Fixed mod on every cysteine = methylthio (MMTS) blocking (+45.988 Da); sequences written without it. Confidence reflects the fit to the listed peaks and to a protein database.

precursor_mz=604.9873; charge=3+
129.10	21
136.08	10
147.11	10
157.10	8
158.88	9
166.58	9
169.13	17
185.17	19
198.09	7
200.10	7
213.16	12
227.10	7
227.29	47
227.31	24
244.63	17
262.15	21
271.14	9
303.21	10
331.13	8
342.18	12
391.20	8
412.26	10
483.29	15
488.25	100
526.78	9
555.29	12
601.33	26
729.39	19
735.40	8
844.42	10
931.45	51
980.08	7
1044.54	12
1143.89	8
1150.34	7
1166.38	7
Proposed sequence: LVQAAASQLSDQLPESR (high, 99%)
Chemical formula: C76H129N23O28; Intensity explained: 61%; Backbone bonds with an ion: 11 of 16; Measured neutral mass: 1811.940 Da; Residues the ladder does not order: L1-V2, Q3-A4, A6-Q8, S16-R17
What each peak is: a2 = 185.17 | int. QA = 200.10 | b2 = 213.16 | int. PE = 227.10 | y4++ = 244.63 | y2 = 262.15 | int. QAA = 271.14 | int. SDQ = 331.13 | int. QAAA = 342.18 | y3 = 391.20 | b4 = 412.26 | b5 = 483.29 | y4 = 488.25 | y5 = 601.33 | y6 = 729.39 | y7 = 844.42 | y8 = 931.45 | y9 = 1044.54

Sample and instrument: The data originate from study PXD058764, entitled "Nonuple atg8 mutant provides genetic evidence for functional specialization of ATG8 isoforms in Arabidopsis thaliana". Sample species: Arabidopsis thaliana. The enzyme used for digestion was trypsin. Setup: Orbitrap Exploris 480, HCD.